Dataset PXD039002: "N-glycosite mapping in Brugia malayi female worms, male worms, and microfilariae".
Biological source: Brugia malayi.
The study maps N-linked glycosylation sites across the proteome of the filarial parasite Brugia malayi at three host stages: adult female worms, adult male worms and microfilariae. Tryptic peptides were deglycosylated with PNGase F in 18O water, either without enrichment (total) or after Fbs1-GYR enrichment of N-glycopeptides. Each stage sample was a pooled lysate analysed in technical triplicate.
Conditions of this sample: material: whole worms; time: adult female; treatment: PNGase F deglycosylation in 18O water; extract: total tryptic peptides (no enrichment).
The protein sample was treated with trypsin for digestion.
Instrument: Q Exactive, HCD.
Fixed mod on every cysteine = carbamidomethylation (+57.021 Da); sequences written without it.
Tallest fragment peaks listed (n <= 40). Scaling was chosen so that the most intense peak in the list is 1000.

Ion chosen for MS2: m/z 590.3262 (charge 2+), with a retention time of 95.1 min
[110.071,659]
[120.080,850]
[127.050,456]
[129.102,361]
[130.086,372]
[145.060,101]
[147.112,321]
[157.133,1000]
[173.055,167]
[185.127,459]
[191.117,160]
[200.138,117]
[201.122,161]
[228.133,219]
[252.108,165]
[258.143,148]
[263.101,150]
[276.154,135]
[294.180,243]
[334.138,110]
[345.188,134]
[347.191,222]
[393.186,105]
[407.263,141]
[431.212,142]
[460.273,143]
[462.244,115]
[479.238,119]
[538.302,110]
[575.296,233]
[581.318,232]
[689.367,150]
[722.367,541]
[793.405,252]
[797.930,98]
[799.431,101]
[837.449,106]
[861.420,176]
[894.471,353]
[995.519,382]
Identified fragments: y1 = 147.112 | y2 = 294.180 | y3 = 407.263 | y4 = 538.302 | y7 = 837.449 | y8 = 894.471 | y9 = 995.519 | b2 = 185.127 | y1-H2O = 129.102 | y1-NH3 = 130.086 | a2 = 157.133 | precursor-H2O²⁺ = 581.318 | int. GGI = 228.133 | imm F = 120.080
Rank 1: ALTGGIEMLFK, probability 99%
Mods: none; Precursor mass error: +0.8 ppm; Explained intensity: 50%; Backbone bonds with an ion: 7 of 10; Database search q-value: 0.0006